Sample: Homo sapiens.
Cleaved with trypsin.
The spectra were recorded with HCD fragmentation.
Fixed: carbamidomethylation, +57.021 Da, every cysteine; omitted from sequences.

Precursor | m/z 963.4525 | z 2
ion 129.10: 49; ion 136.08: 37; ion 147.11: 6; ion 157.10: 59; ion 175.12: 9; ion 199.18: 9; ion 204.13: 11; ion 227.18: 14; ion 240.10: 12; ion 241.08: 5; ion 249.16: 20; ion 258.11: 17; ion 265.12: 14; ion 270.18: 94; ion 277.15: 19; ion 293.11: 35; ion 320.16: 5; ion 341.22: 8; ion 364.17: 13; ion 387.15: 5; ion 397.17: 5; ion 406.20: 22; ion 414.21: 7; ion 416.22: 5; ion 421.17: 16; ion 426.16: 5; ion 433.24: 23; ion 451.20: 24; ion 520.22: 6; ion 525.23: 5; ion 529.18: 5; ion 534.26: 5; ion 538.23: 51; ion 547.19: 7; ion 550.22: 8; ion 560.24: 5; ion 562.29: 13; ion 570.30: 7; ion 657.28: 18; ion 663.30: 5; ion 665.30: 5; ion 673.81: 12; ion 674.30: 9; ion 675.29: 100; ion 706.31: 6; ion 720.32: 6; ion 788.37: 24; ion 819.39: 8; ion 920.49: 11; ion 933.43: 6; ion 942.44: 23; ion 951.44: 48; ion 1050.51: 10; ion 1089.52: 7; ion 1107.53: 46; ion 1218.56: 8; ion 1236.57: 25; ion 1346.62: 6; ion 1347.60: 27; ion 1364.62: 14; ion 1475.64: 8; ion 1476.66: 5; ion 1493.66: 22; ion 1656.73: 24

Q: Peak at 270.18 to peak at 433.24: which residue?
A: The separation is 163.06, consistent with tyrosine (Y) at residue mass 163.06.

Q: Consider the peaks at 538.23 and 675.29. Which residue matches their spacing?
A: Between the peaks lies a gap of 137.06, matching histidine (H), for which the residue mass is 137.06.

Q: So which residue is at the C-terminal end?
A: K, lysine.

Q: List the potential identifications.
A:
#1 (carb)-IIYEQEGVYIHSSCGK (good, 90%)

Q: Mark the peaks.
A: [(675.29, "y_6"), (270.18, "b_2"), (157.10, "b_1"), (538.23, "y_5"), (129.10, "a_1"), (951.44, "y_8"), (1107.53, "y_10"), (136.08, "Y immonium"), (293.11, "int(YE)"), (1347.60, "y_12-NH3"), (1236.57, "y_11"), (788.37, "y_7"), (1656.73, "y_14"), (451.20, "y_4"), (433.24, "b_3"), (406.20, "int(IYE)"), (1493.66, "y_13"), (249.16, "int(IY-CO)"), (277.15, "int(IY)"), (657.28, "y_6-H2O"), (258.11, "int(EQ)"), (421.17, "int(YEQ)"), (265.12, "int(YE-CO)"), (1364.62, "y_12"), (364.17, "y_3"), (562.29, "b_4"), (240.10, "int(EQ-H2O)"), (673.81, "y_12-H2O++"), (204.13, "y_2"), (1050.51, "y_9"), (674.30, "y_12-NH3++"), (819.39, "b_6"), (550.22, "int(YEQE)"), (1218.56, "y_11-H2O"), (414.21, "int(YIH)"), (1089.52, "y_10-H2O"), (933.43, "y_8-H2O"), (147.11, "y_1"), (520.22, "y_5-H2O"), (1346.62, "y_12-H2O"), (320.16, "int(GVY)"), (387.15, "int(EQE)"), (534.26, "int(IYEQ)")]